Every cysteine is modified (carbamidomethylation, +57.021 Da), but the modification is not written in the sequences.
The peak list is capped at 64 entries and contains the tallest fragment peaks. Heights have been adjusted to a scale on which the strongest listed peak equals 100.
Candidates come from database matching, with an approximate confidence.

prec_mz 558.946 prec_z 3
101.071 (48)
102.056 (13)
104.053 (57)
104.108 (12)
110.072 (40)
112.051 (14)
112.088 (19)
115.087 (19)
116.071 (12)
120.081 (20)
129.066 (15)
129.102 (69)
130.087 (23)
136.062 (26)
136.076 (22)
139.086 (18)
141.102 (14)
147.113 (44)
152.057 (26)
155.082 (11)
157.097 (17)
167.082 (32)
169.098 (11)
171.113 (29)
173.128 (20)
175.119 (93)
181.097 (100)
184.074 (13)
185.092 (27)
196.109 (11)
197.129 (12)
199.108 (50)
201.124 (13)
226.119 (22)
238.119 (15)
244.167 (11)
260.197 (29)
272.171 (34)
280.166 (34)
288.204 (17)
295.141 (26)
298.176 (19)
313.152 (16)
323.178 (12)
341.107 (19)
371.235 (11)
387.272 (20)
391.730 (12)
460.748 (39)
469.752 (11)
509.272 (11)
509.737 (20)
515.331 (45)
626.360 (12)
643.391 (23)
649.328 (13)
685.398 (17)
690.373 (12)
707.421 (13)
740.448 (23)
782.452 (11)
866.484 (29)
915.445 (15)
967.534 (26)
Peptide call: PTVPSQTGS[Phospho]PQQVIR [high]
Annotated peaks: 101.07 = immonium Q, 112.09 = immonium R-NH3, 171.11 = a2, 175.12 = y1, 181.10 = b2-H2O, 199.11 = b2, 280.17 = b3-H2O, 288.20 = y2, 295.14 = int(PSQ-H2O), 298.18 = b3, 313.15 = int(PSQ), 387.27 = y3, 515.33 = y4, 626.36 = y5-NH3, 643.39 = y5, 740.45 = y6, 866.48 = y8-H3PO4, 967.53 = y9-H3PO4

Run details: The sample was obtained from Neurospora crassa. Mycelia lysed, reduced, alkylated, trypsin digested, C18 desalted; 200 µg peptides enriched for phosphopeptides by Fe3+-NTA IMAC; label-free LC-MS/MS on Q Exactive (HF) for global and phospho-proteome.